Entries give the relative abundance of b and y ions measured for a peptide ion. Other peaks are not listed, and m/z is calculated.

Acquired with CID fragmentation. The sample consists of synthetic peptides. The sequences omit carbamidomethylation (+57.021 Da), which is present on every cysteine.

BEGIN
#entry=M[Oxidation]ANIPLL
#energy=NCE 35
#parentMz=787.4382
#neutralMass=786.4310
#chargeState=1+
333.123[0.180] = b3
342.239[0.110] = y3
446.207[1.000] = b4
455.323[0.040] = y4
543.260[0.020] = b5
656.344[0.160] = b6
END

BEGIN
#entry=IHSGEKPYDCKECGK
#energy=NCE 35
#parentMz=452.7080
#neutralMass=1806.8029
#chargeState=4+
251.150[0.150] = b2
338.182[0.010] = b3
364.165[0.020] = y3
391.170[1.000] = y6 2+
439.208[0.010] = b11 3+
490.883[0.060] = y12 3+
493.208[0.040] = y4
514.246[0.550] = b9 2+
519.894[0.680] = y13 3+
524.246[0.040] = b5
530.215[0.020] = y8 2+
554.573[0.020] = b14 3+
565.580[0.300] = y14 3+
578.742[0.130] = y9 2+
642.789[0.010] = y10 2+
652.341[0.020] = b6
779.337[0.010] = y13 2+
END

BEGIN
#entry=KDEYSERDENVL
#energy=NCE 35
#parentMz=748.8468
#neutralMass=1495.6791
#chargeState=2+
244.129[0.030] = b2
373.172[0.020] = b3
474.256[0.020] = y4
512.223[0.040] = b8 2+
536.235[0.020] = b4
562.765[0.020] = y9 2+
576.744[0.050] = b9 2+
627.286[0.020] = y10 2+
633.765[0.260] = b10 2+
683.299[1.000] = b11 2+
684.799[0.150] = y11 2+
874.427[0.030] = y7
908.411[0.030] = b7
961.458[0.100] = y8
1023.438[0.130] = b8
1124.522[0.080] = y9
1152.480[0.050] = b9
1253.564[0.100] = y10
1266.523[0.020] = b10
1368.591[0.120] = y11
END

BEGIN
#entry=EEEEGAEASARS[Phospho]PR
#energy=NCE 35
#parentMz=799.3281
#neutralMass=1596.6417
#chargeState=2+
259.092[0.040] = b2
272.172[1.000] = y2
388.135[0.020] = b3
412.692[0.010] = y7 2+
439.170[0.110] = y3
477.214[0.020] = y8 2+
512.732[0.020] = y9 2+
541.243[0.280] = y10 2+
574.199[0.010] = b5
580.247[0.030] = b11 2+
595.271[0.100] = y4
605.764[0.210] = y11 2+
645.236[0.020] = b6
666.308[0.150] = y5
670.286[0.240] = y12 2+
712.272[0.020] = b13 2+
734.807[0.090] = y13 2+
753.340[0.260] = y6
774.279[0.130] = b7
824.377[0.250] = y7
845.316[0.030] = b8
932.348[0.020] = b9
953.420[0.130] = y8
1003.385[0.040] = b10
1024.457[0.020] = y9
1081.479[0.070] = y10
1159.486[0.140] = b11
1210.521[0.730] = y11
1326.484[0.190] = b12
END

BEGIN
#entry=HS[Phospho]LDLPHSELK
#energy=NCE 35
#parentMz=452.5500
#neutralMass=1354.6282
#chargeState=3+
130.602[0.020] = y2 2+
147.113[0.090] = y1
209.578[0.010] = b3 2+
260.197[0.620] = y2
305.065[0.180] = b2
307.169[0.360] = y5 2+
323.633[0.010] = b5 2+
355.695[0.330] = y6 2+
372.160[0.020] = b6 2+
389.239[0.200] = y3
412.237[1.000] = y7 2+
418.149[0.190] = b3
440.689[0.230] = b7 2+
469.751[0.040] = y8 2+
476.271[0.200] = y4
484.205[0.070] = b8 2+
526.293[0.070] = y9 2+
533.176[0.750] = b4
548.727[0.860] = b9 2+
605.269[0.250] = b10 2+
609.792[0.040] = y10 2+
613.330[0.190] = y5
646.260[0.260] = b5
710.383[0.140] = y6
743.312[0.030] = b6
823.467[0.010] = y7
END

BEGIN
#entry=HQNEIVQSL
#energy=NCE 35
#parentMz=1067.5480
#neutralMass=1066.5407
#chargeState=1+
380.168[0.040] = b3
446.261[0.030] = y4
509.210[0.230] = b4
559.345[0.030] = y5
622.294[0.630] = b5
688.388[0.020] = y6
721.363[1.000] = b6
802.430[0.070] = y7
849.421[0.950] = b7
930.489[0.080] = y8
936.453[0.660] = b8
END

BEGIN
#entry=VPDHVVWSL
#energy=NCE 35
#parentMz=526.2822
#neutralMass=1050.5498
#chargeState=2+
219.134[0.470] = y2
274.645[0.030] = b5 2+
312.155[0.010] = b3
370.708[0.010] = y6 2+
405.213[0.570] = y3
417.219[0.110] = b7 2+
449.214[0.060] = b4
460.735[0.730] = b8 2+
476.748[0.240] = y8 2+
504.282[0.210] = y4
548.283[0.270] = b5
603.350[0.020] = y5
647.351[1.000] = b6
740.409[0.010] = y6
833.430[0.960] = b7
855.436[0.030] = y7
920.462[0.320] = b8
952.489[0.040] = y8
END

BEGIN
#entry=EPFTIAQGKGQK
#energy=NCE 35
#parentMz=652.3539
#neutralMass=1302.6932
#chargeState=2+
332.193[0.182] = y3
465.772[0.182] = y9 2+
517.309[0.273] = y5
539.306[0.273] = y10 2+
588.303[0.636] = b5
645.368[0.182] = y6
716.405[1.000] = y7
829.489[0.273] = y8
930.537[0.182] = y9
END

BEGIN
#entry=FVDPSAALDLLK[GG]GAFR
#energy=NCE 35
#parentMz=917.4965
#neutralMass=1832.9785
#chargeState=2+
322.187[0.050] = y2
362.171[0.020] = b3
393.224[0.030] = y3
450.246[0.370] = y4
546.256[0.020] = b5
617.293[0.060] = b6
644.872[0.020] = y11 2+
688.330[0.110] = b7
692.384[0.320] = y5
721.388[0.010] = b13 2+
736.915[1.000] = y13 2+
756.906[0.020] = b14 2+
794.428[0.280] = y14 2+
801.414[0.100] = b8
805.468[0.190] = y6
843.962[0.020] = y15 2+
1029.525[0.060] = b10
1033.579[0.270] = y8
1142.609[0.090] = b11
1146.663[0.230] = y9
1217.700[0.210] = y10
1288.737[0.060] = y11
1375.769[0.020] = y12
1384.747[0.130] = b12
1441.769[0.010] = b13
1472.822[0.070] = y13
1512.806[0.040] = b14
1587.849[0.020] = y14
1659.874[0.030] = b15
END

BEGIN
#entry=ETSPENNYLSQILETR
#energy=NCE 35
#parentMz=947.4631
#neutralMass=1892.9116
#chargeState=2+
276.167[0.040] = y2
318.130[0.030] = b3
405.209[0.150] = y3
518.293[0.200] = y4
544.225[0.020] = b5
561.811[0.020] = y9 2+
618.833[0.040] = y10 2+
631.377[0.180] = y5
658.268[0.050] = b6
740.376[0.020] = y12 2+
759.436[0.180] = y6
772.311[0.070] = b7
788.902[1.000] = y13 2+
832.418[0.390] = y14 2+
846.468[0.440] = y7
882.942[0.160] = y15 2+
935.374[0.120] = b8
959.552[0.290] = y8
1048.458[0.070] = b9
1122.615[0.200] = y9
1135.490[0.030] = b10
1236.658[0.140] = y10
1263.549[0.060] = b11
1350.701[0.100] = y11
1376.633[0.060] = b12
1479.744[0.020] = y12
1489.717[0.060] = b13
1576.797[0.050] = y13
1618.760[0.060] = b14
1663.829[0.010] = y14
1719.807[0.040] = b15
END

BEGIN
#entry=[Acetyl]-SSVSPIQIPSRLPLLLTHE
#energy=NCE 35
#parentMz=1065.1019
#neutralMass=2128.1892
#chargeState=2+
316.150[0.030] = b3
386.167[0.140] = y3
403.182[0.070] = b4
499.251[0.140] = y4
500.235[0.050] = b5
597.828[0.010] = b11 2+
612.335[0.100] = y5
613.319[0.090] = b6
638.375[0.040] = y11 2+
654.370[0.010] = b12 2+
694.917[0.040] = y12 2+
702.896[0.020] = b13 2+
725.419[0.060] = y6
741.378[0.050] = b7
759.438[0.090] = b14 2+
815.980[0.050] = b15 2+
822.472[0.250] = y7
854.462[0.200] = b8
864.014[0.410] = y15 2+
907.530[0.240] = y16 2+
923.046[0.020] = b17 2+
935.556[0.060] = y8
957.065[0.040] = y17 2+
991.575[0.160] = b18 2+
1000.581[0.170] = y18 2+
1038.547[0.020] = b10
1091.657[0.030] = y9
1178.689[0.040] = y10
1194.648[0.080] = b11
1275.742[1.000] = y11
1307.732[0.320] = b12
1388.826[0.180] = y12
1404.785[0.020] = b13
1516.885[0.050] = y13
1517.869[0.190] = b14
1629.969[0.020] = y14
1630.953[0.250] = b15
1727.021[0.100] = y15
1744.037[0.320] = b16
1814.053[0.030] = y16
1845.084[0.270] = b17
END

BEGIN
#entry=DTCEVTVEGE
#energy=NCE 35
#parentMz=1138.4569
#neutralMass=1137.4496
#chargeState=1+
506.155[0.044] = b4
534.241[0.088] = y5
605.224[0.206] = b5
633.309[0.044] = y6
706.271[0.177] = b6
762.352[0.029] = y7
805.340[0.647] = b7
922.382[0.044] = y8
934.382[1.000] = b8
991.404[0.441] = b9
END

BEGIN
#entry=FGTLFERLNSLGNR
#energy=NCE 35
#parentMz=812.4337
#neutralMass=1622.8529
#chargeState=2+
289.162[0.050] = y2
306.145[0.190] = b3
346.183[0.170] = y3
387.217[0.010] = y7 2+
419.229[0.040] = b4
426.224[0.030] = b7 2+
459.267[0.210] = y4
465.267[0.940] = y8 2+
529.789[0.130] = y9 2+
546.299[0.360] = y5
566.297[0.060] = b5
583.304[0.030] = b10 2+
603.323[0.140] = y10 2+
639.846[0.020] = b11 2+
660.342[0.800] = y6
668.356[0.060] = b12 2+
695.340[0.070] = b6
710.389[0.200] = y12 2+
725.378[0.040] = b13 2+
738.900[0.140] = y13 2+
773.426[1.000] = y7
851.441[0.390] = b7
929.528[0.180] = y8
964.525[0.190] = b8
1058.570[0.040] = y9
1078.568[0.420] = b9
1165.600[0.240] = b10
1205.639[0.030] = y10
1278.684[0.390] = b11
1318.723[0.040] = y11
1335.706[0.190] = b12
1449.749[0.520] = b13
END

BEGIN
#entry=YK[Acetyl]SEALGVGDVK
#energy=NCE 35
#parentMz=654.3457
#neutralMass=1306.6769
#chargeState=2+
246.181[0.050] = y2
334.176[0.310] = b2
361.208[0.010] = y3
418.230[0.140] = y4
421.208[0.060] = b3
517.298[0.030] = y5
550.251[0.030] = b4
572.814[0.050] = y11 2+
574.320[0.220] = y6
621.288[0.030] = b5
687.404[0.100] = y7
734.372[0.070] = b6
758.441[0.130] = y8
791.393[0.020] = b7
887.483[0.100] = y9
890.462[0.090] = b8
947.483[0.010] = b9
974.515[1.000] = y10
1062.510[0.070] = b10
1161.579[0.040] = b11
END